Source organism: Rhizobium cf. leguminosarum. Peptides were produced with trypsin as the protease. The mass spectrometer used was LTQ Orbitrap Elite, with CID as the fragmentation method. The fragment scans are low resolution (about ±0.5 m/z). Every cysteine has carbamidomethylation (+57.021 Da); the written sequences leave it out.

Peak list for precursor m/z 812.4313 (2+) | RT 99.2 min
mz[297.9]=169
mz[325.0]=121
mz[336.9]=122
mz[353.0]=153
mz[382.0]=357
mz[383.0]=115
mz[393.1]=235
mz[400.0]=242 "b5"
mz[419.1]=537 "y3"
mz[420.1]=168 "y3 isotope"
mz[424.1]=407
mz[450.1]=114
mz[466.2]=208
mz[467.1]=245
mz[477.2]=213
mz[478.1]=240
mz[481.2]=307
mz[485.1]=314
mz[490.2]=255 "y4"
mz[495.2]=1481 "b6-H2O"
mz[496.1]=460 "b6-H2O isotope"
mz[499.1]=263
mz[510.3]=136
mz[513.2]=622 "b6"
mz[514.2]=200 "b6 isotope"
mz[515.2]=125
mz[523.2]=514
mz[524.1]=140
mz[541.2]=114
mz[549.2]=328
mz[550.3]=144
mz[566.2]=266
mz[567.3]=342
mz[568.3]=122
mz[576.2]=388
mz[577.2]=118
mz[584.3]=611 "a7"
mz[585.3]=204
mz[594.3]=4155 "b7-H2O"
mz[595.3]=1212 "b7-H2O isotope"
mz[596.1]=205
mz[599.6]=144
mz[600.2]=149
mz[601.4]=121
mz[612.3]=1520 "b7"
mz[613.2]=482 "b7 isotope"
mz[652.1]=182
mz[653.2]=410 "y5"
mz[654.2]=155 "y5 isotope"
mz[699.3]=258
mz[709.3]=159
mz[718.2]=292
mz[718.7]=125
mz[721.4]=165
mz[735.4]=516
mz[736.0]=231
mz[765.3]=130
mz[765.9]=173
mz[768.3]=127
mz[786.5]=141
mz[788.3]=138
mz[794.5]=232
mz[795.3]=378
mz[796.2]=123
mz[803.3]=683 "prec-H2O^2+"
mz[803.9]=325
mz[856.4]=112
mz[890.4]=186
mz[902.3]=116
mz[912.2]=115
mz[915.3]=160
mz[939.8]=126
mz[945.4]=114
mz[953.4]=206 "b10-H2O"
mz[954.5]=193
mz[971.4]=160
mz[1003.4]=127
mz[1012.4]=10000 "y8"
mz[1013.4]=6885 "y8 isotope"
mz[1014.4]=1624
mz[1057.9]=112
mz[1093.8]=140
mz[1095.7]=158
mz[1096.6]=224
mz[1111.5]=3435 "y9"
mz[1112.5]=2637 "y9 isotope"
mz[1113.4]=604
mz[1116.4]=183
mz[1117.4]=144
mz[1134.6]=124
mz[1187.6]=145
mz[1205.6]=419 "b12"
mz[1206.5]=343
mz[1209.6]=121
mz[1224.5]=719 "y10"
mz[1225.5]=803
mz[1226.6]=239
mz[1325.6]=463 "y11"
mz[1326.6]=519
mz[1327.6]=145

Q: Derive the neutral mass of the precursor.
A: The m/z less the proton mass (1.00728), all multiplied by 2, is 1622.848 Da.

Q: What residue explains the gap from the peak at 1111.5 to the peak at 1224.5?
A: Between the peaks lies a gap of 113.0, matching leucine or isoleucine (L/I), for which the residue mass is 113.1.

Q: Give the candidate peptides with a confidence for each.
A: GLGATIVPFDYAPFR
ID confidence: 99%

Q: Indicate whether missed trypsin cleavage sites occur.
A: No site was missed.